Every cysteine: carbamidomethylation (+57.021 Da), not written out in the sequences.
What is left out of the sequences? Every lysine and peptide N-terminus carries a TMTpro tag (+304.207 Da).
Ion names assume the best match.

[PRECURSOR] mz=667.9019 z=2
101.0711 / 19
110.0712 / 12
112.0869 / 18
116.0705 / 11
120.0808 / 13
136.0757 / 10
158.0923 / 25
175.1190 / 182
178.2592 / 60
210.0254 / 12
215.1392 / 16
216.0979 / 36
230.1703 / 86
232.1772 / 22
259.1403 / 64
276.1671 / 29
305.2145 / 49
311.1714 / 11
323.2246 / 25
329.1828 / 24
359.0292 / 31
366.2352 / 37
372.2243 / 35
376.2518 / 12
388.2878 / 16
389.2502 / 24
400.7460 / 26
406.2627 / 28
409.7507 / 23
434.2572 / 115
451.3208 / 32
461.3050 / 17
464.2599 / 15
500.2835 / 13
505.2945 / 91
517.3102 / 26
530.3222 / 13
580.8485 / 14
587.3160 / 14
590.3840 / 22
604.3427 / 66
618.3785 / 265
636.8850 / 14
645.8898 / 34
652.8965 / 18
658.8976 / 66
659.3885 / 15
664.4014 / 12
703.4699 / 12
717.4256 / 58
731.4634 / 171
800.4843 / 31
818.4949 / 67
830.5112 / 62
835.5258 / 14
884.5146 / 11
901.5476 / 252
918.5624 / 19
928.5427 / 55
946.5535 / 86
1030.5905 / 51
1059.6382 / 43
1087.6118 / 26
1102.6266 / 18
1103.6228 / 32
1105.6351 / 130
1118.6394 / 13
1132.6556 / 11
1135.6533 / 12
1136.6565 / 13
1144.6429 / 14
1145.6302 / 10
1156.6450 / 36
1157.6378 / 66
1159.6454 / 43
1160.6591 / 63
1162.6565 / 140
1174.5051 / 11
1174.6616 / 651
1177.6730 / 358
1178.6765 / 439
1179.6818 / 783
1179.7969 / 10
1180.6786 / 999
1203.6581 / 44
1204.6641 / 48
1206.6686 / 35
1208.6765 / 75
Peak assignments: 618.3785: b(3); 901.5476: y(8); 175.1190: y(1); 731.4634: b(4); 434.2572: b(1); 505.2945: b(2); 946.5535: b(6); 818.4949: b(5); 658.8976: precursor-H2O^2; 604.3427: y(5); 259.1403: y(2)-NH3; 830.5112: y(7); 717.4256: y(6); 928.5427: b(6)-H2O; 305.2145: whole tag; 1059.6382: b(7); 372.2243: y(3)-NH3; 800.4843: b(5)-H2O; 276.1671: y(2); 406.2627: a(1); 517.3102: y(4); 158.0923: y(1)-NH3; 389.2502: y(3); 329.1828: internal ISQ; 590.3840: a(3); 101.0711: Q immonium; 918.5624: a(6); 112.0869: R-NH3 immonium; 659.3885: precursor-NH3^2; 587.3160: y(5)-NH3; 500.2835: y(4)-NH3; 703.4699: a(4); 884.5146: y(8)-NH3; 311.1714: internal ISQ-H2O
Suggested sequence: EALISQLTR
Chance of being right: 99%
Mods: only the fixed ones
Calculated monoisotopic mass: 1333.7890 Da
Error: +0.2 ppm
Bonds covered: 8 of 8

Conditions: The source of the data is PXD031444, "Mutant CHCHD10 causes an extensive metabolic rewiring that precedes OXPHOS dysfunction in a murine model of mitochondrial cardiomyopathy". Source organism: Mus musculus. Conditions of this sample: material: heart. The proteins underwent trypsin digestion. The mass spectrometer used was Orbitrap Fusion Lumos, with HCD as the fragmentation method.